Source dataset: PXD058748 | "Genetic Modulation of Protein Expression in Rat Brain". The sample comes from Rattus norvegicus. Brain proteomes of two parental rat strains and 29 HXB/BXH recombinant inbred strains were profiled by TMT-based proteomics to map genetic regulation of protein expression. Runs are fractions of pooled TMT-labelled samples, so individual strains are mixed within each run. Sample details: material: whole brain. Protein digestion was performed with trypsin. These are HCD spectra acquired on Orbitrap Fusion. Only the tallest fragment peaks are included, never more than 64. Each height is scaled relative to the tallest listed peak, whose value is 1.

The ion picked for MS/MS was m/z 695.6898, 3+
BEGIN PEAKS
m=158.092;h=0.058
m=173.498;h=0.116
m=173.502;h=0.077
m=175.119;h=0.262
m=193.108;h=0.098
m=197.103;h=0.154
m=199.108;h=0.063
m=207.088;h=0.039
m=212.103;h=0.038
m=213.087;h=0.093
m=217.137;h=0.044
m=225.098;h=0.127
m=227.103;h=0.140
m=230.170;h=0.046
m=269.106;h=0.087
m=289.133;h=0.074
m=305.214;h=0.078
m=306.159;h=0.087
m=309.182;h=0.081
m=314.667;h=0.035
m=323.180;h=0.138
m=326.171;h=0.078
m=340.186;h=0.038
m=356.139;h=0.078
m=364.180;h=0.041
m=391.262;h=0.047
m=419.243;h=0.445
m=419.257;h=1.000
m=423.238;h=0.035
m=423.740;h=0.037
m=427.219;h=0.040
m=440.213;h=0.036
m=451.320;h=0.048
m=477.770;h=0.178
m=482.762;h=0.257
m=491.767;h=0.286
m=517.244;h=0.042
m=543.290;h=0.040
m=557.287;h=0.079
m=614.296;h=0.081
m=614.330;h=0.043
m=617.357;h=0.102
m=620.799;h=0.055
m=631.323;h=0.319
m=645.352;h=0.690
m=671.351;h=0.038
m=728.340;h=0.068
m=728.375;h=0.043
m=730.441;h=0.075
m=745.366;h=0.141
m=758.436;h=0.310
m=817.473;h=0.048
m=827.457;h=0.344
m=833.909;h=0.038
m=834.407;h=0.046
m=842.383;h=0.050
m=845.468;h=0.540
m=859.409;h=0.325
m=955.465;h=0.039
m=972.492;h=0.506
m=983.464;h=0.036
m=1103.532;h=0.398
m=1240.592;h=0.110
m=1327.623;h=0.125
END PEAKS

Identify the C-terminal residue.
Residue: arginine (R).

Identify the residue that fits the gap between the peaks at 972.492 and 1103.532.
The two peaks differ by 131.040; this matches methionine (M), residue mass 131.040.

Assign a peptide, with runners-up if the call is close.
{"[TMTpro]-NPEISHMLNNPDIMR": "confident"}

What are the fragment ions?
419.257 = b1, 645.352 = b3, 845.468 = b5, 972.492 = y8, 419.243 = y3, 1103.532 = y9, 827.457 = b5-H2O, 859.409 = y7, 631.323 = y5, 758.436 = b4, 491.767 = b6++, 175.119 = y1, 482.762 = b6-H2O++, 197.103 = internal SH-CO, 745.366 = y6, 227.103 = internal PE, 225.098 = internal SH, 1327.623 = y11, 1240.592 = y10, 617.357 = a3, 213.087 = internal PD, 269.106 = internal HM, 306.159 = y2, 614.296 = y5-NH3, 557.287 = b7++, 326.171 = internal PDI, 356.139 = internal SHM, 305.214 = tag ion, 730.441 = a4, 289.133 = y2-NH3, 728.340 = y6-NH3, 199.108 = internal PE-CO, 158.092 = y1-NH3, 620.799 = y10++, 842.383 = y7-NH3, 817.473 = a5, 391.262 = a1, 834.407 = b12++ isotope, 517.244 = y4-NH3, 364.180 = y6-H2O++, 427.219 = internal PEIS, 955.465 = y8-NH3, 207.088 = internal SH-H2O, 212.103 = internal NP, 833.909 = b12++, 340.186 = internal PEI, 440.213 = internal NPDI

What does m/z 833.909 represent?
You are looking at b12++ at m/z 833.909, which corresponds to the first 12 residues (NPEISHMLNNPD), charge 2+.